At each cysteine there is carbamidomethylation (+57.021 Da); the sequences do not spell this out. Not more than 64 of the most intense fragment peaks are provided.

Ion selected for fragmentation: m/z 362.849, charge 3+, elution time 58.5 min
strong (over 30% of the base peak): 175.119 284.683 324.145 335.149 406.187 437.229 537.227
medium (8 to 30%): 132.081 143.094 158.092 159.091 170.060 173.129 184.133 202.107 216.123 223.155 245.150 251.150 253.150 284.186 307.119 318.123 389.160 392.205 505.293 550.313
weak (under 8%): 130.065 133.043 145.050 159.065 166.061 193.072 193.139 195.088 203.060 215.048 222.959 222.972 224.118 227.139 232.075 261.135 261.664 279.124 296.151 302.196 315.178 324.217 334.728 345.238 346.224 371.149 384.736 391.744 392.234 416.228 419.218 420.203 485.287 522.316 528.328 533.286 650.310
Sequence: WHIIMACR
How sure: 99%
Alternatives: none found
Mods: only the fixed ones; Elemental formula: C48H75N15O10S2; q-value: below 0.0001; Protein's organism: Cajanus cajan; Order taken from the database: W1-H2
Peak assignments:
133.043	imm C(cam)
158.092	y1-NH3
159.091	imm W
175.119	y1
223.155	int. HI-CO
232.075	int. AC
251.150	int. HI
296.151	a2
318.123	y2-NH3
324.145	b2
335.149	y2
389.160	y3-NH3
406.187	y3
419.218	b3-H2O
437.229	b3
522.316	a4
537.227	y4
550.313	b4
650.310	y5

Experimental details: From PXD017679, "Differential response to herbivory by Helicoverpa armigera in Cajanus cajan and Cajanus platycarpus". The biological source of the sample is Cajanus cajan. Sample details: material: leaf. The protein sample was treated with trypsin for digestion. The instrument was Q Exactive HF.